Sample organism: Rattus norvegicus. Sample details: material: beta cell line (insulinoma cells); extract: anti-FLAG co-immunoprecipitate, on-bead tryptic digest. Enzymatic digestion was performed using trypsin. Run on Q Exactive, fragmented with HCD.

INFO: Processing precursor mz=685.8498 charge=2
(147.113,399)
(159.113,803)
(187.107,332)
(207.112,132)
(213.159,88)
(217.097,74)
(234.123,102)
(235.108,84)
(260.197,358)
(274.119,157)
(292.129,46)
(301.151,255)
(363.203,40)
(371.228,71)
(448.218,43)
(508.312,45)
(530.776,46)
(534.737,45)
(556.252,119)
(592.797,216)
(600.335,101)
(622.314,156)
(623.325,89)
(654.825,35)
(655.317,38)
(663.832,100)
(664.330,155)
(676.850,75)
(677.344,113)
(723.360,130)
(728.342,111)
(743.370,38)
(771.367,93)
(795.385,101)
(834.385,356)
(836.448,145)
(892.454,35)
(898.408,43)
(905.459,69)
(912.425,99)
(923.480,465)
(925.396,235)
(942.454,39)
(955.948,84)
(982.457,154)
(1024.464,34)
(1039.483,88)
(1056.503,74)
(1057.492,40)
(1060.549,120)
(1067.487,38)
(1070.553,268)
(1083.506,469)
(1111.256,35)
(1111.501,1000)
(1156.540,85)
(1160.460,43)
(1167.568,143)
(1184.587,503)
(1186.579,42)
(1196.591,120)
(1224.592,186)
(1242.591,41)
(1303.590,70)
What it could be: unknown
Neutral mass: 1369.685 Da